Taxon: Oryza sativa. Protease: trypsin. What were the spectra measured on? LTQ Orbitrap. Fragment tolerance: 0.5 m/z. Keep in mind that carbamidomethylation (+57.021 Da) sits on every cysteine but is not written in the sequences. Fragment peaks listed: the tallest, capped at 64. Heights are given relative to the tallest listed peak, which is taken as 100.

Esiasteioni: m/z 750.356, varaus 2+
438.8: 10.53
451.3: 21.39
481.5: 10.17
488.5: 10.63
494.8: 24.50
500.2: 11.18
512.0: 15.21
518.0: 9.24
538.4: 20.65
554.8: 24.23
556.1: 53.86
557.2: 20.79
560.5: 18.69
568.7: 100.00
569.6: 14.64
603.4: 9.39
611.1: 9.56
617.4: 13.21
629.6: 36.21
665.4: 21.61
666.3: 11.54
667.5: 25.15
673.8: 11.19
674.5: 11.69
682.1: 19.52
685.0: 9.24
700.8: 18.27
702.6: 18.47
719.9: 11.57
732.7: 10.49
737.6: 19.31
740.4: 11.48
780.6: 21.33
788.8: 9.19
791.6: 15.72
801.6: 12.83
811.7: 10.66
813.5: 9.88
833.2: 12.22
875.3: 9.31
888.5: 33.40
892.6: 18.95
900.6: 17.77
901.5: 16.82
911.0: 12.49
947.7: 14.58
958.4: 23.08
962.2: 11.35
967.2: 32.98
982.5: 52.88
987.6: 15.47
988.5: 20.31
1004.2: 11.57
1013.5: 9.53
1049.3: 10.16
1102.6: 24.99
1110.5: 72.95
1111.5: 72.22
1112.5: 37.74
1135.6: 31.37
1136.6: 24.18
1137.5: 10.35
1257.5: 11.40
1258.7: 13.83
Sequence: SDDTVAMIESYLR
Confidence in the match: very likely, 90%
Elemental formula: C63H102N16O24S; Matched intensity: 11%; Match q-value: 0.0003; Order not shown by the fragments: S1-V5, A6-M7, Y11-R13
Matched peaks: y3 (451.3); b5-H2O (500.2); y4 (538.4); y5 (667.5); y6 (780.6); y8 (982.5)